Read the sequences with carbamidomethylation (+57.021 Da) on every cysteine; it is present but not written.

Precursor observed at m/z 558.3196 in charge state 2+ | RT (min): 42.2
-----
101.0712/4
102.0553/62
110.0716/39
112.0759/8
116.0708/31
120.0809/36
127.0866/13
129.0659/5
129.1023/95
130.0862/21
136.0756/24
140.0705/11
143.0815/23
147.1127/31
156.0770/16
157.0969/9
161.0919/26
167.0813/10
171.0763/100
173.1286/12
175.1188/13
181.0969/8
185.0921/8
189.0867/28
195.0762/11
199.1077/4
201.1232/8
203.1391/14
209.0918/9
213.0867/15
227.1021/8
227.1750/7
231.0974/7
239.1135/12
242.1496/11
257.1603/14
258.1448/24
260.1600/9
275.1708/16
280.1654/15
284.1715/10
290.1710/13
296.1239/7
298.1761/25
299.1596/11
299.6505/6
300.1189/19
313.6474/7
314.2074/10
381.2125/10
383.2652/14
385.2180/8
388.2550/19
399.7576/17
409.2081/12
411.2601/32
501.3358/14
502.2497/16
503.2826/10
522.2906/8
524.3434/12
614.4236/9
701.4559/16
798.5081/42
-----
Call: STEPSLLIQK
Confidence in the match: near certain
Calculated monoisotopic mass: 1114.6234 Da; Share of listed intensity explained: 56%; Bonds covered: 8 of 9; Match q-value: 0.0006; From protein: Apolipoprotein B (APOB, A0A3Q2HRX3); Order taken from the database: S1-T2
Interpreted peaks:
-----
101.0712/4 <imm(Q)>
102.0553/62 <imm(E)>
110.0716/39 <unassigned>
112.0759/8 <unassigned>
116.0708/31 <unassigned>
120.0809/36 <unassigned>
127.0866/13 <unassigned>
129.0659/5 <unassigned>
129.1023/95 <y1-H2O>
130.0862/21 <y1-NH3>
136.0756/24 <unassigned>
140.0705/11 <unassigned>
143.0815/23 <unassigned>
147.1127/31 <y1>
156.0770/16 <unassigned>
157.0969/9 <unassigned>
161.0919/26 <a2>
167.0813/10 <unassigned>
171.0763/100 <b2-H2O>
173.1286/12 <unassigned>
175.1188/13 <unassigned>
181.0969/8 <unassigned>
185.0921/8 <unassigned>
189.0867/28 <b2>
195.0762/11 <unassigned>
199.1077/4 <unassigned>
201.1232/8 <unassigned>
203.1391/14 <unassigned>
209.0918/9 <unassigned>
213.0867/15 <unassigned>
227.1021/8 <unassigned>
227.1750/7 <unassigned>
231.0974/7 <unassigned>
239.1135/12 <unassigned>
242.1496/11 <unassigned>
257.1603/14 <y2-H2O>
258.1448/24 <y2-NH3>
260.1600/9 <unassigned>
275.1708/16 <y2>
280.1654/15 <internal-PSL-H2O>
284.1715/10 <unassigned>
290.1710/13 <unassigned>
296.1239/7 <unassigned>
298.1761/25 <internal-PSL>
299.1596/11 <unassigned>
299.6505/6 <unassigned>
300.1189/19 <b3-H2O>
313.6474/7 <unassigned>
314.2074/10 <internal-SLL>
381.2125/10 <unassigned>
383.2652/14 <unassigned>
385.2180/8 <unassigned>
388.2550/19 <y3>
399.7576/17 <y7++>
409.2081/12 <unassigned>
411.2601/32 <internal-PSLL>
501.3358/14 <y4>
502.2497/16 <unassigned>
503.2826/10 <unassigned>
522.2906/8 <unassigned>
524.3434/12 <internal-PSLLI>
614.4236/9 <y5>
701.4559/16 <y6>
798.5081/42 <y7>
-----

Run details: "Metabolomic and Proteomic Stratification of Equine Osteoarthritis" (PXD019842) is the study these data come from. Sample species: Equus caballus. The sample: material: synovial fluid; extract: ProteoMiner depleted. Digestion of the proteins employed trypsin. Measurements were performed with Q Exactive as the instrument.